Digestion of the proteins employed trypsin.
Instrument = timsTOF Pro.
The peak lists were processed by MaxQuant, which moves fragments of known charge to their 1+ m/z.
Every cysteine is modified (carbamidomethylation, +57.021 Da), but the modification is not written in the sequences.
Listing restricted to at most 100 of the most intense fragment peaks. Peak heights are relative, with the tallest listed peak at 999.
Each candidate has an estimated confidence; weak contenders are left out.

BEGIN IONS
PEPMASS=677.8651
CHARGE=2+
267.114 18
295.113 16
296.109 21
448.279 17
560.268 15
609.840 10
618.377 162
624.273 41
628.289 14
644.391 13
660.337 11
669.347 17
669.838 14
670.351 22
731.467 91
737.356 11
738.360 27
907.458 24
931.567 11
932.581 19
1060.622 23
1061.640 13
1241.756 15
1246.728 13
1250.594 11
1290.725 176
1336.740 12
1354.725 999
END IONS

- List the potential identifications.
  M(+15.99)FEK(+72.02)LGISTIK
Match confidence: 0.90

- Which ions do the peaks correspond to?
  267.114 a_2, 295.113 b_2, 448.279 y_4, 618.377 y_6, 624.273 b_4, 669.347 parent-NH3^2+, 731.467 y_7, 737.356 b_5, 907.458 b_7, 931.567 y_8, 1060.622 y_9, 1354.725 parent

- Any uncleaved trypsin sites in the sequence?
  No, none.

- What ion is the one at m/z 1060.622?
  m/z: 1060.622 | Ion: y_9 | Description: the last 9 residues (EKLGISTIK), charge 1+